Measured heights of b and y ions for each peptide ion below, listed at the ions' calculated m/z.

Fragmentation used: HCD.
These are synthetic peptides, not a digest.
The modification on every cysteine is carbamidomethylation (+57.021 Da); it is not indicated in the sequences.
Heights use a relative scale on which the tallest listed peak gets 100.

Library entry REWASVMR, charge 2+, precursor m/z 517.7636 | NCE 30
175.119   100 "y1"
286.151   5 "b2"
543.267   4 "b4"
563.297   6 "y5"
630.299   20 "b5"
729.368   50 "b6"
749.376   36 "y6"
860.408   41 "b7"
878.419   36 "y7"

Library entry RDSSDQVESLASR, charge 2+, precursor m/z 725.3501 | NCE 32
175.119   38 "y1"
262.151   5 "y2"
272.135   24 "b2"
333.188   5 "y3"
345.146   1 "b6++"
359.167   4 "b3"
394.680   5 "b7++"
446.199   4 "b4"
446.272   3 "y4"
459.202   7 "b8++"
502.718   6 "b9++"
533.304   34 "y5"
561.226   100 "b5"
662.347   7 "y6"
689.285   12 "b6"
761.415   8 "y7"
788.353   14 "b7"
889.474   77 "y8"
917.396   26 "b8"
1004.428   14 "b9"
1091.533   6 "y10"
1117.512   11 "b10"
1178.565   22 "y11"
1188.549   11 "b11"
1275.581   13 "b12"
1293.592   17 "y12"

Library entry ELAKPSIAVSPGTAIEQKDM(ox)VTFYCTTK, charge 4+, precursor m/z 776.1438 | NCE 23
147.113   8 "y1"
243.134   8 "b2"
405.740   8 "b8++"
455.274   9 "b9++"
460.713   5 "y7++"
498.790   16 "b10++"
509.239   5 "y4"
626.351   7 "b6"
670.317   5 "y17+++"
672.302   12 "y5"
702.668   100 "y18+++"
705.326   5 "y11++"
731.678   27 "y19+++"
739.435   11 "b7"
764.701   5 "y20+++"
769.355   10 "y12++"
810.472   41 "b8"
819.371   10 "y6"
833.876   18 "y13++"
890.418   36 "y14++"
909.540   26 "b9"
920.418   16 "y7"
925.937   17 "y15++"
976.461   17 "y16++"
991.508   7 "y27+++"
996.572   44 "b10"
1004.971   17 "y17++"
1053.498   82 "y18++"
1097.014   21 "y19++"

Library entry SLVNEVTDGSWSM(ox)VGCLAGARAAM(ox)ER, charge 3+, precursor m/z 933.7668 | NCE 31
175.119   27 "y1"
201.123   75 "b2"
300.192   19 "b3"
414.235   12 "b4"
439.219   6 "y8++"
543.277   37 "b5"
639.806   19 "y12++"
642.346   9 "b6"
689.340   12 "y13++"
806.374   26 "y15++"
899.413   24 "y16++"
915.442   11 "b9"
942.929   8 "y17++"
971.440   60 "y18++"
1028.953   32 "y19++"
1079.477   100 "y20++"
1129.012   32 "y21++"
1193.533   18 "y22++"
1250.554   24 "y23++"

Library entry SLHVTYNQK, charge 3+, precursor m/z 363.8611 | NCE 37
138.089   1 "y2++"
147.113   19 "y1"
195.111   5 "y3++"
201.123   7 "b2"
275.171   11 "y2"
327.166   5 "y5++"
338.182   100 "b3"
389.214   25 "y3"
437.251   14 "b4"
445.230   2 "y7++"
538.298   7 "b5"
552.278   7 "y4"
653.325   6 "y5"
701.362   1 "b6"
752.394   2 "y6"

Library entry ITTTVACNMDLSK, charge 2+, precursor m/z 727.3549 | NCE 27
147.113   3 "y1"
215.139   20 "b2"
234.145   9 "y2"
347.229   5 "y3"
417.234   3 "b4"
462.256   8 "y4"
469.707   2 "y8++"
516.303   3 "b5"
519.241   5 "y9++"
569.765   3 "y10++"
593.296   5 "y5"
620.289   8 "y11++"
670.813   2 "y12++"
707.339   9 "y6"
867.370   32 "y7"
938.407   100 "y8"
1037.475   35 "y9"
1138.523   25 "y10"
1239.571   39 "y11"
1340.618   10 "y12"

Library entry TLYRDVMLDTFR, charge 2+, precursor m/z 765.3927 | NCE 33
175.119   50 "y1"
215.139   14 "b2"
322.187   9 "y2"
423.235   100 "y3"
534.303   6 "b4"
538.262   8 "y4"
649.330   17 "b5"
879.439   12 "b7"
881.455   17 "y7"
992.523   9 "b8"
996.482   28 "y8"
1107.550   82 "b9"
1208.598   11 "b10"
1355.666   8 "b11"

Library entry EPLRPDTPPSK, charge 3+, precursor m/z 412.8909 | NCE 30
147.113   20 "y1"
214.629   26 "y4++"
234.145   17 "y2"
331.198   62 "y3"
371.193   13 "y7++"
428.250   100 "y4"
449.243   72 "y8++"
505.785   22 "y9++"
529.298   28 "y5"
554.311   2 "y10++"
644.325   6 "y6"
741.378   29 "y7"

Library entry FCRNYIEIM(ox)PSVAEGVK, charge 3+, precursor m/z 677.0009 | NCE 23
147.113   4 "y1"
303.203   2 "y3"
371.160   3 "b5++"
393.721   20 "y8++"
427.703   3 "b6++"
432.245   1 "y4"
467.239   16 "y9++"
492.224   20 "b7++"
503.282   4 "y5"
523.781   10 "y10++"
548.766   17 "b8++"
578.250   1 "b4"
588.302   2 "y11++"
602.351   3 "y6"
622.284   23 "b9++"
644.844   2 "y12++"
689.383   5 "y7"
714.326   1 "b11++"
741.314   6 "b5"
786.436   100 "y8"
854.398   12 "b6"
861.448   2 "y15++"
892.411   1 "b15++"
933.471   20 "y9"
941.464   1 "y16++"
941.945   1 "b16++"
983.440   28 "b7"
1046.555   6 "y10"
1096.524   11 "b8"
1175.598   6 "y11"
1243.560   8 "b9"